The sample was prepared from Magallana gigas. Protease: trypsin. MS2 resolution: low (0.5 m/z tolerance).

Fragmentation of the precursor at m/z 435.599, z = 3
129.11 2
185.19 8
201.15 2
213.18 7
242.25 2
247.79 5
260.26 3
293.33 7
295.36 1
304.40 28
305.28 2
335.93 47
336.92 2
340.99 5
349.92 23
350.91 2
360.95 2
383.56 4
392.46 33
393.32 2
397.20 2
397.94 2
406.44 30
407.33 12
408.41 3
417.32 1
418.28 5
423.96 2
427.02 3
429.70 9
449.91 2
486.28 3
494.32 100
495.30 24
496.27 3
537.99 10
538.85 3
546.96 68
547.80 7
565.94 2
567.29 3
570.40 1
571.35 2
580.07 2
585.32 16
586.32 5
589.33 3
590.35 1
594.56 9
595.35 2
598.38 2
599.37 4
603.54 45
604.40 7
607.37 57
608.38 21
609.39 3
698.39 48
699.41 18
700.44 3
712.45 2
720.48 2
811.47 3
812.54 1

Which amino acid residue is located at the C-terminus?
K (lysine).

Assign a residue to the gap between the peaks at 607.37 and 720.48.
The residue matching the gap of 113.11 is leucine or isoleucine (L/I), residue mass 113.08.

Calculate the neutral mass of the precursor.
First m/z − 1.00728, then × 3: 1303.775 Da.

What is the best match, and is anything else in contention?
VLKEDILSFIK
Confidence: 99%
Close rivals: none

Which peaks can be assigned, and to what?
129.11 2 ?
185.19 8 a2
201.15 2 ?
213.18 7 b2
242.25 2 y2-H2O
247.79 5 y4++
260.26 3 y2
293.33 7 b5++
295.36 1 ?
304.40 28 y5++
305.28 2 ?
335.93 47 ?
336.92 2 ?
340.99 5 ?
349.92 23 b6++
350.91 2 ?
360.95 2 y6++
383.56 4 ?
392.46 33 ?
393.32 2 ?
397.20 2 ?
397.94 2 ?
406.44 30 b7++
407.33 12 ?
408.41 3 ?
417.32 1 ?
418.28 5 y7++
423.96 2 ?
427.02 3 ?
429.70 9 precursor-H2O+++
449.91 2 b8++
486.28 3 ?
494.32 100 y4
495.30 24 y4 isotope
496.27 3 ?
537.99 10 y9-H2O++
538.85 3 ?
546.96 68 y9++
547.80 7 ?
565.94 2 ?
567.29 3 b5-H2O
570.40 1 ?
571.35 2 ?
580.07 2 b10++
585.32 16 b5
586.32 5 b5 isotope
589.33 3 y5-H2O
590.35 1 y5-H2O isotope
594.56 9 y10-H2O++
595.35 2 ?
598.38 2 ?
599.37 4 ?
603.54 45 y10++
604.40 7 ?
607.37 57 y5
608.38 21 y5 isotope
609.39 3 ?
698.39 48 b6
699.41 18 b6 isotope
700.44 3 ?
712.45 2 ?
720.48 2 y6
811.47 3 b7
812.54 1 b7 isotope

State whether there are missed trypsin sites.
The chain stayed uncut after K3, which makes 1.